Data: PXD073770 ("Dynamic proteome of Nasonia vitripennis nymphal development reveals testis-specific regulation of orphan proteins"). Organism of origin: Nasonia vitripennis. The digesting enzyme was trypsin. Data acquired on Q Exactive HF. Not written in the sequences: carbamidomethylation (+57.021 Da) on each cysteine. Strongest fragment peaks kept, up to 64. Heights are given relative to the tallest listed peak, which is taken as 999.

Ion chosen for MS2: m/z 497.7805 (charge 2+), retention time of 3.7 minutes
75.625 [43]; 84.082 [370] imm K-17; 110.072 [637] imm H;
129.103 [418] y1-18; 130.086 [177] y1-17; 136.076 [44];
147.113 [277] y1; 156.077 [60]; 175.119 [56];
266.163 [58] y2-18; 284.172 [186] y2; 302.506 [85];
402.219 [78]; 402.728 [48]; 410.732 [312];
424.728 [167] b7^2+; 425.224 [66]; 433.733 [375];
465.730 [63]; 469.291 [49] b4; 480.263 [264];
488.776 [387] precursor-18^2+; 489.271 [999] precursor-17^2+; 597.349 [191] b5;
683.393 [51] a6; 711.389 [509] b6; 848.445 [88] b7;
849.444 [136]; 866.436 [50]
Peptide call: RAQLQNHK
Confidence in the match: near certain, 98%
Competing matches: none found
Modified residues: none; Elemental formula: C41H71N17O12; Monoisotopic mass: 993.5468 Da; Mass error: -0.4 ppm; Explained intensity: 73%; Observed mass: 993.546 Da; Order not shown by the fragments: R1-L4